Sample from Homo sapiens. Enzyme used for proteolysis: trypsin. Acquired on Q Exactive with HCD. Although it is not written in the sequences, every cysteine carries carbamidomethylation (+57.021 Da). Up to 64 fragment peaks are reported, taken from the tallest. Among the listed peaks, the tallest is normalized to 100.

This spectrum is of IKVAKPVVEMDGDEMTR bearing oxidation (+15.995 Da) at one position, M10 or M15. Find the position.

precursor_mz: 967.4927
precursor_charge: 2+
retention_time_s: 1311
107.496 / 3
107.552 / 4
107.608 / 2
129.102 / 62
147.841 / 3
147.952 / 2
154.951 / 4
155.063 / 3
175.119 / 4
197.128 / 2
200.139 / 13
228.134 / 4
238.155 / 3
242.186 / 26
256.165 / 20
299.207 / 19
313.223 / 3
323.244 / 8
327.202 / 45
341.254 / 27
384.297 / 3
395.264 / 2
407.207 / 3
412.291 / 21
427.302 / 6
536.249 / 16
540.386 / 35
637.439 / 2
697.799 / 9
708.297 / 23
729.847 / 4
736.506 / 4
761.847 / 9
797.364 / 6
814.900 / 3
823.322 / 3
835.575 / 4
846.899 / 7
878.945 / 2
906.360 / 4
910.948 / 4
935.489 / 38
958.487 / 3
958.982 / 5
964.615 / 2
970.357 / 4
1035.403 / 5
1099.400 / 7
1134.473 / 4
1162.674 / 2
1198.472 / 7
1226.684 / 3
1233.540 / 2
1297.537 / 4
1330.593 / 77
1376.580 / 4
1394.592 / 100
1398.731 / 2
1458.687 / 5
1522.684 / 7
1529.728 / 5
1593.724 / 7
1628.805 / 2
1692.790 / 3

Result: site M10, IKVAKPVVEM(ox)DGDEMTR. y3 at 407.207, y4 at 536.249 and y6 at 708.297 can be explained by M10 but not by M15.

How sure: 99%
Identified fragments: y12 = 1394.592, y12-CH4SO = 1330.593, precursor-CH4SO(2+) = 935.489, b5 = 540.386, b3 = 341.254, b2 = 242.186, y6 = 708.297, b4 = 412.291, internal-KVA = 299.207, y4 = 536.249, internal-AK = 200.139, y13(2+) = 761.847, y12(2+) = 697.799, b3-H2O = 323.244, y15(2+) = 846.899, y9 = 1099.400, y13 = 1522.684, y10 = 1198.472, y14 = 1593.724, y14(2+) = 797.364, internal-KVAK = 427.302, y14-CH4SO = 1529.728, precursor-NH3(2+) = 958.982, y13-CH4SO = 1458.687, y9-CH4SO = 1035.403, y10-CH4SO = 1134.473, y8 = 970.357, b8 = 835.575, y13-CH4SO(2+) = 729.847, y8-CH4SO = 906.360, y12-H2O = 1376.580, y1 = 175.119, y11 = 1297.537, b7 = 736.506, y16(2+) = 910.948, a4 = 384.297, y3 = 407.207, y15-CH4SO(2+) = 814.900, precursor-H2O(2+) = 958.487, y7 = 823.322, b11 = 1226.684, y15 = 1692.790, b9 = 964.615, y11-CH4SO = 1233.540, b6 = 637.439, b13 = 1398.731, internal-PV = 197.128, y16-CH4SO(2+) = 878.945, b11-CH4SO = 1162.674, b4-NH3 = 395.264